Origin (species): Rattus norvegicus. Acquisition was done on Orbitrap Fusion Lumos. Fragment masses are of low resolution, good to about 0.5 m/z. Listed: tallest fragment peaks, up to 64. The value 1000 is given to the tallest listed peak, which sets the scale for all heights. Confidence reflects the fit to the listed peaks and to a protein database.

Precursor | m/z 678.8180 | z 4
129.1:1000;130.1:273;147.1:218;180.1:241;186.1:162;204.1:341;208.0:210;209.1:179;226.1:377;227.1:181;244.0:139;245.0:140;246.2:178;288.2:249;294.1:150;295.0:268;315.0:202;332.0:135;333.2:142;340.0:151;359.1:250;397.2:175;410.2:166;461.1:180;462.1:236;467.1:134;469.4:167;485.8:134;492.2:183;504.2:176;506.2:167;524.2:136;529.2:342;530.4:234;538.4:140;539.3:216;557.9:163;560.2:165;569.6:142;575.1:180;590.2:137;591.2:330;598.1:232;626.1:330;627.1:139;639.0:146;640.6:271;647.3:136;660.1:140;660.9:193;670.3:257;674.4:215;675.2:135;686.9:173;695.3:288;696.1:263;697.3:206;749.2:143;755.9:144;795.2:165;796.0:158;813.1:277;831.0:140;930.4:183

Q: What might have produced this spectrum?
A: DKDSEVSTKPEGVHAPNQPS[Phospho]PVEGK
Match probability: 99%
Alternative assignments: none

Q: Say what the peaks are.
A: 129.1 = y1-H2O; 226.1 = b2-H2O; 529.2 = y5; 204.1 = y2; 695.3 = y7-H3PO4; 359.1 = b3; 288.2 = b5^2+; 180.1 = b3^2+; 147.1 = y1; 575.1 = b5 or y16^3+; 397.2 = y7^2+; 686.9 = b13^2+; 186.1 = y2-H2O; 333.2 = y3; 244.0 = b2

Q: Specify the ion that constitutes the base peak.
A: You are looking at y1-H2O at m/z 129.1, which corresponds to the last residue (K), charge 1+ after loss of water.